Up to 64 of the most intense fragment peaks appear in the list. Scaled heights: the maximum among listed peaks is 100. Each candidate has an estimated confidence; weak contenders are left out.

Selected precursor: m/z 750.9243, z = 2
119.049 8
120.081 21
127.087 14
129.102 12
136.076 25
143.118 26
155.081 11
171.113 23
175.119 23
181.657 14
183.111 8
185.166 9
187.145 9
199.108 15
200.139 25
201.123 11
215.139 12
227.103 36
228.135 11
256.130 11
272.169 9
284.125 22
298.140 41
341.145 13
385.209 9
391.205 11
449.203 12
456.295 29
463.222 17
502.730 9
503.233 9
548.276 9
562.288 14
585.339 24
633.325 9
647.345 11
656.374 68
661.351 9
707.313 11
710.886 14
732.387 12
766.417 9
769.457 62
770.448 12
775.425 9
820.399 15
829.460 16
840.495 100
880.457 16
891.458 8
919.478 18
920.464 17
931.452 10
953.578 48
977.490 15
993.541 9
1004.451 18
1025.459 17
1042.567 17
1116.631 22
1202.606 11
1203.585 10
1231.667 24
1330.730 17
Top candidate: AVVDYLAIAEPLAR
Match probability: 99%
Calculated mass: 1499.8348 Da; Bonds covered: 10 of 13; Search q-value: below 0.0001; Protein: AAA+ ATPase domain-containing protein (Rv1204c, O05305); Position in protein: 240-253; Species: Mycobacterium tuberculosis; Observed mass: 1499.834 Da
Labelled peaks:
mz,ion
175.119,y1
456.295,y4
585.339,y5
656.374,y6
769.457,y7
840.495,y8
953.578,y9
1116.631,y10
1231.667,y11
1330.730,y12
171.113,b2
385.209,b4
548.276,b5
661.351,b6
732.387,b7
143.118,a2
199.108,internal EP-CO
227.103,internal EP
298.140,internal AEP
463.222,internal DYLA
136.076,immonium Y

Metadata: The sample analysed here came from Mycobacterium tuberculosis H37Rv. Proteolytic enzyme: trypsin. What were the spectra measured on? Orbitrap Eclipse.